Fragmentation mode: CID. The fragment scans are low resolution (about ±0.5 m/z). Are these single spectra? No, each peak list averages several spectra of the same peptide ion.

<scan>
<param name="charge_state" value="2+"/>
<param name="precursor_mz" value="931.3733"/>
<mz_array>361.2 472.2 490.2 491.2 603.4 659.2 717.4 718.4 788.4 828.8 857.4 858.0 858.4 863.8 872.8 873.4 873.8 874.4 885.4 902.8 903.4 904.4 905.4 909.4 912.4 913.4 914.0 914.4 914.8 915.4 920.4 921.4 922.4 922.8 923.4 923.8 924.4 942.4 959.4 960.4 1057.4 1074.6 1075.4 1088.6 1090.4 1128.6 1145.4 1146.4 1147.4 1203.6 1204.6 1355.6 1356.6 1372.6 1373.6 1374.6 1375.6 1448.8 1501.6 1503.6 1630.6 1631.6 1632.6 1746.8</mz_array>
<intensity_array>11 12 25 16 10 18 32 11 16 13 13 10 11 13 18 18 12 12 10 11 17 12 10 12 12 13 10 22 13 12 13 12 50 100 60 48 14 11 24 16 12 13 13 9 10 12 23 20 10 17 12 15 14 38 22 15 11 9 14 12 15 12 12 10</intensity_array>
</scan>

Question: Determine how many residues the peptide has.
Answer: Residues: 17.

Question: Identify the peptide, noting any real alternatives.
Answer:
1. GMPEDEDEGNANIEENV	0.99

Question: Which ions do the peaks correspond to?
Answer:
- 361.2: y3
- 490.2: y4
- 603.4: y5
- 717.4: y6
- 788.4: y7
- 959.4: y9
- 1088.6: y10
- 1203.6: y11
- 659.2: b6
- 903.4: b8
- 1145.4: b11
- 1372.6: b13
- 1501.6: b14
- 1630.6: b15
- 472.2: y4-H2O
- 1057.4: b10-NH3
- 1355.6: b13-NH3
- 885.4: y8-NH3 or b8-H2O
- 942.4: y9-NH3 or b9-H2O
- 922.8: precursor-H2O(2+)
- 718.4: y6 13C
- 904.4: b8 13C
- 1146.4: b11 13C
- 1204.6: y11 13C
- 1356.6: b13-NH3 13C
- 1373.6: b13 13C
- 1631.6: b15 13C

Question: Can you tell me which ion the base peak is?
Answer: m/z 922.8 is identified as precursor-H2O(2+), representing the whole peptide after loss of water.